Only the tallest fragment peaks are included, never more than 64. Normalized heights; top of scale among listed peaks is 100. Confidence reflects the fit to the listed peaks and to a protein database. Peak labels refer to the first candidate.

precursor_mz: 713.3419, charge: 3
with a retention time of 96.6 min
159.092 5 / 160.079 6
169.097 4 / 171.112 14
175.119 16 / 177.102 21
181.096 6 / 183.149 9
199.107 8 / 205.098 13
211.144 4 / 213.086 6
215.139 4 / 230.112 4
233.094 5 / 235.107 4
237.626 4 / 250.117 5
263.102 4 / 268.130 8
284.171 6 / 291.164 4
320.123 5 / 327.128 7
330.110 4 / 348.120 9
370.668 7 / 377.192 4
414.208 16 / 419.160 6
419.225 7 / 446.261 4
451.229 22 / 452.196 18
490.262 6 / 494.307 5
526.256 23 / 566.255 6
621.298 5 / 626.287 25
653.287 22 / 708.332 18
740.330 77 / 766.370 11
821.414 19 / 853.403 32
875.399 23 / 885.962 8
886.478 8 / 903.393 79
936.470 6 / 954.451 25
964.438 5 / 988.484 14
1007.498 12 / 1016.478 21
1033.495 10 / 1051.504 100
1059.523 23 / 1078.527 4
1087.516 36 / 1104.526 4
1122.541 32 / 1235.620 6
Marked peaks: 175.119 -> y1 +R, 451.229 -> y3 +FE, 566.255 -> y4 +D, 653.287 -> y5 +S, 766.370 -> y6 +L, 853.403 -> y7 +S, 954.451 -> y8 +T, 1051.504 -> y9 +P, 526.256 -> y9^2, 1122.541 -> y10 +A, 1235.620 -> y11 +L, 414.208 -> b4, 626.287 -> b6 +PD, 740.330 -> b7 +N, 370.668 -> b7^2, 903.393 -> b8 +Y, 452.196 -> b8^2, 1016.478 -> b9 +L, 1087.516 -> b10 +A, 1033.495 -> y9-H2O, 1104.526 -> y10-H2O, 875.399 -> a8, 988.484 -> a9, 1059.523 -> a10, 169.097 -> int AP, 171.112 -> int PT-CO, 181.096 -> int PT-H2O, 199.107 -> int PT, 213.086 -> int PD, 235.107 -> int DF-CO, 263.102 -> int DF, 327.128 -> int PDN
Likeliest peptide: RGEAPDNYLAPTSLSDFER
Match confidence: high
PTMs: none
Precursor mass error: -1.7 ppm
Share of listed intensity explained: 75%
Backbone bonds with an ion: 13 of 18
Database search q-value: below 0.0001
Source protein: Nucleotidyltransferase/CBS/cyclic nucleotide-binding domain protein (SPO1809, Q5LSF9)
Residues: 564-582

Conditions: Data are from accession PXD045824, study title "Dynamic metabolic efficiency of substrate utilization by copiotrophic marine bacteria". Organisms in this study: Alteromonas macleodii and Ruegeria pomeroyi DSS-3. The sample: strain: DSS-3; material: cells; medium: acetate. Protein digestion was performed with trypsin. MS used: Orbitrap Fusion.